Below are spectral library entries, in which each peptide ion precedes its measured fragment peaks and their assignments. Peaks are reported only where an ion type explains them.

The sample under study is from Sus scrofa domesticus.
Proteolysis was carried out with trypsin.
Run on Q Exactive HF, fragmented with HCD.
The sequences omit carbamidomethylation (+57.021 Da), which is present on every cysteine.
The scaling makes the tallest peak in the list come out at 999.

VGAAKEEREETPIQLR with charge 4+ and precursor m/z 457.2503
[129.066, 59] <GA internal>
[129.103, 290] <a2>
[157.098, 115] <b2>
[158.092, 100] <y1-NH3>
[175.119, 338] <y1>
[183.149, 218] <PI-CO internal>
[211.144, 65] <PI internal>
[228.135, 83] <b3>
[271.176, 93] <y2-NH3>
[288.203, 253] <y2>
[398.252, 86] <y3-H2O>
[399.235, 195] <y3-NH3>
[416.262, 999] <y3>
[529.349, 174] <y4>
[550.273, 236] <b10++>
[576.310, 173] <y15+++>
[591.790, 242] <b11-H2O++>
[600.796, 546] <b11++>
[626.402, 184] <y5>
[635.843, 56] <y10++>
[700.362, 161] <y11++>
[764.410, 124] <y12++>
[799.928, 104] <y13++>
Probability correct: 0.99

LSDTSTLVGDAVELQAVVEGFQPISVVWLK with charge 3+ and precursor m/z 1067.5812
[229.117, 73] <VE internal>
[242.151, 87] <LQ internal>
[260.198, 154] <y2>
[280.164, 80] <PIS-H2O internal>
[286.140, 75] <DAV internal>
[298.176, 89] <PIS internal>
[304.116, 103] <SDT internal>
[353.183, 128] <ELQ-H2O internal>
[371.193, 86] <ELQ internal>
[397.248, 128] <PISV internal>
[417.200, 151] <b4>
[446.279, 369] <y3>
[496.314, 131] <PISVV internal>
[545.348, 321] <y4>
[587.266, 79] <b6-H2O>
[600.352, 81] <y10-NH3++>
[605.275, 113] <b6>
[700.355, 143] <b7-H2O>
[718.362, 155] <b7>
[731.445, 228] <y6>
[799.424, 198] <b8-H2O>
[817.435, 272] <b8>
[874.453, 90] <b9>
[941.586, 999] <y8>
[1052.624, 148] <y9-NH3>
[1060.519, 125] <b11>
[1069.658, 106] <y9>
[1141.593, 77] <b12-H2O>
[1159.583, 95] <b12>
[1216.720, 241] <y10>
[1270.600, 84] <b13-H2O>
[1273.729, 430] <y11>
[1274.732, 491] <y11 iso1>
[1288.619, 188] <b13>
[1401.714, 88] <b14>
[1402.784, 294] <y12>
[1403.794, 332] <y12 iso1>
[1501.828, 230] <y13>
[1600.882, 82] <y14>
Probability correct: 0.99

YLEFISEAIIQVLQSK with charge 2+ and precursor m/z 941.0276
[136.076, 651] <imm Y>
[147.112, 72] <y1>
[201.122, 100] <IS internal>
[234.145, 297] <y2>
[242.150, 214] <IQ internal>
[243.134, 177] <LE internal>
[249.123, 252] <EF-CO internal>
[249.160, 897] <a2>
[277.121, 231] <EF internal>
[277.155, 914] <b2>
[341.217, 161] <IQV internal>
[344.195, 151] <y3-H2O>
[345.180, 159] <y3-NH3>
[348.190, 117] <FIS internal>
[362.204, 286] <y3>
[390.204, 191] <LEF internal>
[401.203, 221] <ISEA internal>
[406.198, 928] <b3>
[475.289, 498] <y4>
[525.272, 190] <a4>
[553.268, 324] <b4>
[574.359, 275] <y5>
[685.394, 236] <y6-NH3>
[702.415, 213] <y6>
[815.501, 492] <y7>
[928.580, 228] <y8>
[953.460, 141] <b8>
[999.618, 339] <y9>
[1128.665, 187] <y10>
[1215.693, 999] <y11>
Probability correct: 0.99